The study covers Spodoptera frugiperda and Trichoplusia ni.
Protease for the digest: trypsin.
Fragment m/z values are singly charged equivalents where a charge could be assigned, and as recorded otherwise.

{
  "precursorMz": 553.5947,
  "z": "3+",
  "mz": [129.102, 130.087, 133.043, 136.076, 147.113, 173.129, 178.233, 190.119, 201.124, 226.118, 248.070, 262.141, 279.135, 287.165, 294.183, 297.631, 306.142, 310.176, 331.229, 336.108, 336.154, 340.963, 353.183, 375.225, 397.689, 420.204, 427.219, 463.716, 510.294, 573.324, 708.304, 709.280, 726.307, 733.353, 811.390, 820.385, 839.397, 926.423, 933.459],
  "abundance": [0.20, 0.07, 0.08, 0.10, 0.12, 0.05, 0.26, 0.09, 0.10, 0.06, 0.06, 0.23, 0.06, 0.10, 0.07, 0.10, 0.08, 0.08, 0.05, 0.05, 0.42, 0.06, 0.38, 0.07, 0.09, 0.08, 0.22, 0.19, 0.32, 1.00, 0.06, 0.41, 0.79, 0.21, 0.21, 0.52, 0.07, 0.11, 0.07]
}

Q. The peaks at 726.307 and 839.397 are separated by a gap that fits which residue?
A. Between the peaks lies a gap of 113.090, matching leucine or isoleucine (L/I), for which the residue mass is 113.084.

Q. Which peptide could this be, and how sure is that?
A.
#1 KETHDDISC(+57.02)PTIDK - 0.99

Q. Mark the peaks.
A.
129.102 → y1-H2O
130.087 → y1-NH3
133.043 → C(cam) immonium
147.113 → y1
173.129 → int. IS-CO
201.124 → int. IS
248.070 → int. SC(+57.02)
262.141 → y2
287.165 → y5^2+
297.631 → b5-NH3^2+
306.142 → b5^2+
375.225 → y3
420.204 → b7^2+
427.219 → int. PTID
463.716 → b8^2+
573.324 → y5
708.304 → b6-H2O
709.280 → b6-NH3
726.307 → b6
733.353 → y6
811.390 → a7
820.385 → y7
839.397 → b7
926.423 → b8
933.459 → y8

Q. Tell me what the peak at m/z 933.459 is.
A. Peak m/z 933.459 -> y8: the last 8 residues (ISCPTIDK), charge 1+.